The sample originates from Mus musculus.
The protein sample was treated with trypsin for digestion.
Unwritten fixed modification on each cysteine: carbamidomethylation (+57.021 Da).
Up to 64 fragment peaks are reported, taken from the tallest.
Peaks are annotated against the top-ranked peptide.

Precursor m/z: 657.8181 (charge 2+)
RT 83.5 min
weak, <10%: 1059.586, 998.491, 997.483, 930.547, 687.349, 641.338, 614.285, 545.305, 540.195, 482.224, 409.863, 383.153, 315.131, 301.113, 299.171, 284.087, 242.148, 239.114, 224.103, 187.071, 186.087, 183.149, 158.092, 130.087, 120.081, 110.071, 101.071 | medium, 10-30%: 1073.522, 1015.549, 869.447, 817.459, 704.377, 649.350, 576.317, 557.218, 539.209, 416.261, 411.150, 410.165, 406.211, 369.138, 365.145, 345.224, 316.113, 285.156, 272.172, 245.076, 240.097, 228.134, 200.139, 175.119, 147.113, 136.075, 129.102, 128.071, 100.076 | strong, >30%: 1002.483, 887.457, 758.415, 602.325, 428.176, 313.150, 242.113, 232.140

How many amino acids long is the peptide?
Peptide length = 13 residues.

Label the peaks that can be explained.
y_1 175.119; y_2 232.140; y_3 345.224; y_4 416.261; y_5 545.305; y_6 602.325; y_8 758.415; y_9 887.457; y_10 1002.483; y_11 1073.522; b_1 128.071; b_2 242.113; b_3 313.150; b_4 428.176; b_5 557.218; y_1-NH3 158.092; y_7-H2O 641.338; y_9-H2O 869.447; b_2-H2O 224.103; b_4-H2O 410.165; b_4-NH3 411.150; b_5-H2O 539.209; b_5-NH3 540.195; a_1 100.076; a_3 285.156; int(NA) 186.087; int(AD) 187.071; int(ALG) 242.148; int(DE) 245.076; int(NAD) 301.113; int(GGEA) 315.131; int(ADE) 316.113

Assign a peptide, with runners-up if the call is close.
[Formyl]-VNADEVGGEALGR
Estimated confidence: 90%
Next best: none close

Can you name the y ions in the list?
y1, y2, y3, y4, y5, y6, y8, y9, y10 and y11.

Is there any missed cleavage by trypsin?
Missed cleavages: none.